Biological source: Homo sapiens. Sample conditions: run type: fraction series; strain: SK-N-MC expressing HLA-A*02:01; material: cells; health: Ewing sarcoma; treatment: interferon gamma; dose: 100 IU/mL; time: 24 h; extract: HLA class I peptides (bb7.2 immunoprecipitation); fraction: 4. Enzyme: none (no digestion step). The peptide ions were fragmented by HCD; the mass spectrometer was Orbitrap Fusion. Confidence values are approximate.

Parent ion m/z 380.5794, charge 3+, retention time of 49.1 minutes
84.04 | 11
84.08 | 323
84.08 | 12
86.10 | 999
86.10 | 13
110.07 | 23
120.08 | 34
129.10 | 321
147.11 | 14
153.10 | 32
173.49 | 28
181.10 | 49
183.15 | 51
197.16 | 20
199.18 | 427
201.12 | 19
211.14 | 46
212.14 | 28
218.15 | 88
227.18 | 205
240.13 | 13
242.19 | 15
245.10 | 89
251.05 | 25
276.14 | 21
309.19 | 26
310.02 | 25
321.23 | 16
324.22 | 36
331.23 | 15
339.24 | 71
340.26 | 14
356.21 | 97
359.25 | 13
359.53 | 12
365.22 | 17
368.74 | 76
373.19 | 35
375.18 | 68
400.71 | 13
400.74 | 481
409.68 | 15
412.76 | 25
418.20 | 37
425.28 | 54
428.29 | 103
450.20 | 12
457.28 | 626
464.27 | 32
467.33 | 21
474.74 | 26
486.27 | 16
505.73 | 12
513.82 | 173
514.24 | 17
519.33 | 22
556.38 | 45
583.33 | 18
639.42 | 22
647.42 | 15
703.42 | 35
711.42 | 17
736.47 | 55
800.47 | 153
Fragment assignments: 218.15 = y2 +KA; 331.23 = y3 +L; 428.29 = y4 +P; 556.38 = y5 +K; 703.42 = y6 +M(ox); 800.47 = y7 +P; 400.74 = y7^2+; 457.28 = y8^2+ +L; 513.82 = y9^2+ +L; 227.18 = b2 +LL; 340.26 = b3 +L; 201.12 = y2-17; 639.42 = y6-64; 736.47 = y7-64; 368.74 = y7-64^2+; 425.28 = y8-64^2+; 199.18 = a2; 359.25 = prec-64^3+; 183.15 = int LP-28; 211.14 = int LP; 242.19 = int LK; 245.10 = int PM(ox); 276.14 = int M(ox)K; 339.24 = int KPL; 373.19 = int PM(ox)K; 467.33 = int KPLK; 486.27 = int LPM(ox)K; 583.33 = int PM(ox)KPL; 711.42 = int PM(ox)KPLK; 84.08 = Imm-K-17; 86.10 = Imm-L/I
Suggested sequence: LLLPM(ox)KPLKA
Estimated confidence: 0.99
PTMs: oxidation on M5
Precursor error: +1.4 ppm
Matched intensity: 79%
Backbone bonds with an ion: 8 of 9
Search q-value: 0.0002
Precursor neutral mass: 1138.716 Da
Residues the ladder does not order: K9-A10